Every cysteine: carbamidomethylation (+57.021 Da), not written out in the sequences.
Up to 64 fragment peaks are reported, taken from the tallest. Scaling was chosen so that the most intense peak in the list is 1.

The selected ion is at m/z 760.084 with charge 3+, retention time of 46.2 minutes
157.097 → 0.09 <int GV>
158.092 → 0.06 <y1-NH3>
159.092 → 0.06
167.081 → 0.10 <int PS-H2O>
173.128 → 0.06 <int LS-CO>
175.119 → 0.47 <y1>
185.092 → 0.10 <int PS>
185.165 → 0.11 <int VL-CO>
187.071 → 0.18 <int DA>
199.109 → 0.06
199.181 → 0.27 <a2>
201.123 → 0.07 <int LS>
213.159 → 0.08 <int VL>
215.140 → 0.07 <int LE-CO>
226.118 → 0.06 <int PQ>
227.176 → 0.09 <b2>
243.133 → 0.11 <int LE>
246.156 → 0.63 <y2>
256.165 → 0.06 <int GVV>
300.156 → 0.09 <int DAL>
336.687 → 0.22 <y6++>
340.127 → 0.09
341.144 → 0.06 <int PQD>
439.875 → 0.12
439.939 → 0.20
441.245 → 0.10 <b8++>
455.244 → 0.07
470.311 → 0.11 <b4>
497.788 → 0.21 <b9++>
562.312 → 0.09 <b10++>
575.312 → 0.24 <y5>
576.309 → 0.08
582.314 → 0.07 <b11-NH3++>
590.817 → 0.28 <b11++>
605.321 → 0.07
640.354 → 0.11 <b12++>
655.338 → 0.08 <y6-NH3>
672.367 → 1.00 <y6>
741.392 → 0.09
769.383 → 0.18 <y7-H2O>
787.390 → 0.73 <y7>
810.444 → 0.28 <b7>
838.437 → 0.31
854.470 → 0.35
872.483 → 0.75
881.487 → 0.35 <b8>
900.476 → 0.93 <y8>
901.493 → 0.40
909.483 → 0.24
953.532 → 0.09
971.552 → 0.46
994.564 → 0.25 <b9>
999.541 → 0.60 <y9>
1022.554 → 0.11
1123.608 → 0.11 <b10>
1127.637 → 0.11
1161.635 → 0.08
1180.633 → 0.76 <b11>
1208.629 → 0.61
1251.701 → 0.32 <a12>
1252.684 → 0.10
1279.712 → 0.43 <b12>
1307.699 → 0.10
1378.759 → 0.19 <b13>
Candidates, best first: {"LLSRPQDALEGVVLS(fo)PSLEAR": "90%"}
Molecular formula: C99H168N28O33
Theoretical neutral mass: 2277.2329 Da
Explained intensity: 70%
Species: Homo sapiens
Neutral mass: 2277.230 Da
Residues the ladder does not order: S3-R4, P5-D7, S17-E19

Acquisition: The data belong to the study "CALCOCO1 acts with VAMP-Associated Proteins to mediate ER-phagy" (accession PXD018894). Source species: Homo sapiens. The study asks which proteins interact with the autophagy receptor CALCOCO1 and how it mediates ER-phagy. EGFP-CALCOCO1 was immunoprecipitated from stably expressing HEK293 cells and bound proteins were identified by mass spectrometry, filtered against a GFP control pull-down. Sample conditions: strain: Flp-In T-REx HEK293; material: cell lysate; genotype: stable expression of EGFP-CALCOCO1; treatment: bait: EGFP-CALCOCO1; extract: GFP immunoprecipitate. Digest: trypsin. Run on Q Exactive, fragmented with HCD.